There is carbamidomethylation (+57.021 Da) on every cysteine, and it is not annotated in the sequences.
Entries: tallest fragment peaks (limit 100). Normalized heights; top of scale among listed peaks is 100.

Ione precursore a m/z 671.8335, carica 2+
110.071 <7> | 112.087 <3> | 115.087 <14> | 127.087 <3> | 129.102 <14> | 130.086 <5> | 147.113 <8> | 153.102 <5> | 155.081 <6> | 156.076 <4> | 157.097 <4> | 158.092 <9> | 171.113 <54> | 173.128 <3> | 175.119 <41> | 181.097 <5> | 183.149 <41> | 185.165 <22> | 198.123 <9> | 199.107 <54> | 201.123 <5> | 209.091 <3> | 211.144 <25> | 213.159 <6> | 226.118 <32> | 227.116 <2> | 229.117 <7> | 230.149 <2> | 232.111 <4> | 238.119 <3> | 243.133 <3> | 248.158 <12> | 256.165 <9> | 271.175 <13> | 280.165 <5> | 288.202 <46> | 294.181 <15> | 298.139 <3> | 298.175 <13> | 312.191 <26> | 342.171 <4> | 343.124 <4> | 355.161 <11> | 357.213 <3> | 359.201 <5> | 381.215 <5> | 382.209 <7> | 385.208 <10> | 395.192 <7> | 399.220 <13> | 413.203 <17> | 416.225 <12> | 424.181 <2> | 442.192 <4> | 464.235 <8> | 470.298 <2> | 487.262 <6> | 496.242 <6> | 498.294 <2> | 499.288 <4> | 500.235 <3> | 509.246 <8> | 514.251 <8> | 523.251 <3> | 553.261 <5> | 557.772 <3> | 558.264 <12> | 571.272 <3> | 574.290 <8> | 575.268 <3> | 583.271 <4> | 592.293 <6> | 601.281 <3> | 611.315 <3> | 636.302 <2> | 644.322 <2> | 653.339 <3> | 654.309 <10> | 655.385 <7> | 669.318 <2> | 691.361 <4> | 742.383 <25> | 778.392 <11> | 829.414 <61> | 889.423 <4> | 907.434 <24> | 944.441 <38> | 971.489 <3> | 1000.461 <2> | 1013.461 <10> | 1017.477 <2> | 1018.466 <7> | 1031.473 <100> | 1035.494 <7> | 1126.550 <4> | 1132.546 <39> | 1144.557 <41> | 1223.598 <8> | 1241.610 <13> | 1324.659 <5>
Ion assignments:
- 112.087: imm(R-NH3)
- 127.087: int(GP-CO)
- 155.081: int(GP)
- 158.092: y(1)-NH3
- 171.113: a(2)
- 173.128: int(LS-CO)
- 175.119: y(1)
- 181.097: b(2)-H2O
- 183.149: int(PL-CO)
- 199.107: b(2)
- 201.123: int(LS)
- 211.144: int(PL)
- 226.118: int(AGP)
- 280.165: int(PLS-H2O)
- 294.181: b(3)-H2O
- 298.175: int(PLS)
- 312.191: b(3)
- 359.201: y(3)
- 381.215: b(4)-H2O
- 399.220: b(4)
- 413.203: int(PLSD)
- 416.225: y(4)
- 487.262: y(5)
- 496.242: b(5)-H2O
- 500.235: int(PLSDS)
- 514.251: b(5)
- 571.272: int(PLSDSA)
- 574.290: y(6)
- 583.271: b(6)-H2O
- 601.281: b(6)
- 653.339: y(7)-H2O
- 654.309: b(7)-H2O
- 742.383: y(8)
- 829.414: y(9)
- 944.441: y(10)
- 1013.461: y(11)-H2O
- 1031.473: y(11)
- 1126.550: y(12)-H2O
- 1144.557: y(12)
- 1223.598: y(13)-H2O
- 1241.610: y(13)
Best match: TPLSDSAPSAGPSR
Match probability: 99%
Calculated monoisotopic mass: 1341.6525 Da; Precursor mass error: -0.0 ppm; Intensity explained: 63%; Bond coverage: 11 of 13; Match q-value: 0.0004

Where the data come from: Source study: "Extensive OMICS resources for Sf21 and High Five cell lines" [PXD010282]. Organisms in this study: Spodoptera frugiperda and Trichoplusia ni. Sample conditions: strain: Sf21; material: cells; extract: tryptic peptides, high pH reversed-phase prefractionated; method: MaxQuant Andromeda peak list, HCD FTMS. The digesting enzyme was trypsin. Fragments with a clear isotope pattern were recalculated as singly charged ions.